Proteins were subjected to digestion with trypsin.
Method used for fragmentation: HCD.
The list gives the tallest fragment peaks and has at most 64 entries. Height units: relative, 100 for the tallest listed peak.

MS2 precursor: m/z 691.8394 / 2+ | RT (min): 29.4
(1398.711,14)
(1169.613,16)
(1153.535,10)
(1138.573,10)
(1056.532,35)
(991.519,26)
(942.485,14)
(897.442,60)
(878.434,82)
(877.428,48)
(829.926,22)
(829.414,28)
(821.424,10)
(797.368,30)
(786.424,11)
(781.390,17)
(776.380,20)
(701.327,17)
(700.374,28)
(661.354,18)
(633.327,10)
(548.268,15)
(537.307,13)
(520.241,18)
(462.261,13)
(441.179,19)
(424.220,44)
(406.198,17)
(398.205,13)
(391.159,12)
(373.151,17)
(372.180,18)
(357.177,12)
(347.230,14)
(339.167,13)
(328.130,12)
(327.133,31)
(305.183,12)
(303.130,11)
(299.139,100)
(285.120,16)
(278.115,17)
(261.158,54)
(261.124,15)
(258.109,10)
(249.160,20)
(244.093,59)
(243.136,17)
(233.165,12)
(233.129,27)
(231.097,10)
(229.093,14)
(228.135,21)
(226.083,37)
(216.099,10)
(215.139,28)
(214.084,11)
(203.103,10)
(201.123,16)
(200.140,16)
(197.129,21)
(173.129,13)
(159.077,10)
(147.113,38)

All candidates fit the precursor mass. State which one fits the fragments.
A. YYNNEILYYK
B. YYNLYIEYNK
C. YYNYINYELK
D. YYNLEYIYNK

The peptide is YYNLEYIYNK (D). Matched fragment ions of the b and y series: 5 for A, 8 for B, 5 for C and 10 for D.

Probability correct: 99%
Matched peaks: y_1 at 147.113 | y_2 at 261.158 | a_2 at 299.139 | b_2 at 327.133 | internal-NLE-H2O at 339.167 | internal-NLE at 357.177 | y_6-H2O++ at 406.198 | y_3 at 424.220 | b_3 at 441.179 | internal-YNLE at 520.241 | y_4 at 537.307 | y_5 at 700.374 | y_6 at 829.414 | y_7 at 942.485 | y_8 at 1056.532